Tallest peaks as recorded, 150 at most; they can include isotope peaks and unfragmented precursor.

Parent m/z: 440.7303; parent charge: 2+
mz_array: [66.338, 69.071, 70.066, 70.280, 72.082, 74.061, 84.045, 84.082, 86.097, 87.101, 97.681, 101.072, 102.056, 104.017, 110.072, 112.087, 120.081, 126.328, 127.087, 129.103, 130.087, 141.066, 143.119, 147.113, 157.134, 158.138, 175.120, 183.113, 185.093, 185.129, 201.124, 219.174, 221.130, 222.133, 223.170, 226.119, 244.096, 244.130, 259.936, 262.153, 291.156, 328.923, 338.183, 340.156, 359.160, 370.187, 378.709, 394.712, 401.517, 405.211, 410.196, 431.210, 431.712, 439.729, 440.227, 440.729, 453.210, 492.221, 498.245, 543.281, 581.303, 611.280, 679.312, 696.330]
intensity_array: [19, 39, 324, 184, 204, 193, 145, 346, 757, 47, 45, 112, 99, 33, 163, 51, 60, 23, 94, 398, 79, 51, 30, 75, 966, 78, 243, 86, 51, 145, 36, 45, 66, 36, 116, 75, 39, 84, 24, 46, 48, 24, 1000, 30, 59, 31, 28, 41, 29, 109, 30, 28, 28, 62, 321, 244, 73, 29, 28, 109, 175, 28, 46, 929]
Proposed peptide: AIDKDYR [0.99]
Modifications: none | Calculated monoisotopic mass: 879.4450 Da | Bond coverage: 6 of 6 | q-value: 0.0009 | Precursor neutral mass: 879.446 Da | Stretches of unproven order: none
Annotated peaks: 84.082 is imm(K-NH3) | 86.097 is imm(L/I) | 87.101 is imm(L/I) 13C | 112.087 is imm(R-NH3) | 157.134 is a2+ | 158.138 is a2+ 13C | 175.120 is y1+ | 185.129 is b2+ | 244.130 is internal-DK | 291.156 is y4++ | 338.183 is y2+ | 340.156 is y5-NH3++ | 405.211 is y6++ | 440.729 is precursor++ | 453.210 is y3+ | 543.281 is b5+ | 581.303 is y4+ | 679.312 is y5-NH3+ | 696.330 is y5+

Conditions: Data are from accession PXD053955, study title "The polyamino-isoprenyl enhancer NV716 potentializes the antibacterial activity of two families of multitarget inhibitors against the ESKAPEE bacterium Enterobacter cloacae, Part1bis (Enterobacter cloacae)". In terms of species, the sample is from Enterobacter cloacae. Sample details: strain: ATCC 23355; material: cell lysate; extract: streptavidin enrichment of click-labelled proteins. The enzyme used for digestion was trypsin. The spectra were recorded on Q Exactive Plus. Fragment m/z values are singly charged equivalents where a charge could be assigned, and as recorded otherwise.